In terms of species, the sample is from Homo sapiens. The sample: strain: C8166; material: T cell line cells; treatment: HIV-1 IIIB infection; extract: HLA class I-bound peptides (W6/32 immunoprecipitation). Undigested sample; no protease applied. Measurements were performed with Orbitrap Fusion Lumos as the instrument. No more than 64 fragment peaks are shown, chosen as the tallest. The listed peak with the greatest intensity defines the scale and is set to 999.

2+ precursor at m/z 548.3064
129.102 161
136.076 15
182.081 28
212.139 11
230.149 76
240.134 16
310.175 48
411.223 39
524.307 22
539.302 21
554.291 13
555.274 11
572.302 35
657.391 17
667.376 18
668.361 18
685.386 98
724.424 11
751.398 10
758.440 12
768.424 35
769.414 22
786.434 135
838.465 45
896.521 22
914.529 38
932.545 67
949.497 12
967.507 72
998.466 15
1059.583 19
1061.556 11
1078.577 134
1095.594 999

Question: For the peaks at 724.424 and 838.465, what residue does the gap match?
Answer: gap=114.041; residue=asparagine (N); residue mass=114.043

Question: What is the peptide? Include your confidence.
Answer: KENSIITKY [secure, 99%]

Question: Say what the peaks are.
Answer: 136.076 = Imm-Y, 182.081 = y1+, 230.149 = a2+, 240.134 = b2-H2O+, 310.175 = y2+, 411.223 = y3+, 524.307 = y4+, 539.302 = prec-H2O++, 554.291 = b5-H2O+, 555.274 = b5-NH3+, 572.302 = b5+, 657.391 = a6+, 667.376 = b6-H2O+, 668.361 = b6-NH3+, 685.386 = b6+, 724.424 = y6+, 758.440 = a7+, 768.424 = b7-H2O+, 769.414 = b7-NH3+, 786.434 = b7+, 838.465 = y7+, 896.521 = b8-H2O+, 914.529 = b8+, 949.497 = y8-H2O+, 967.507 = y8+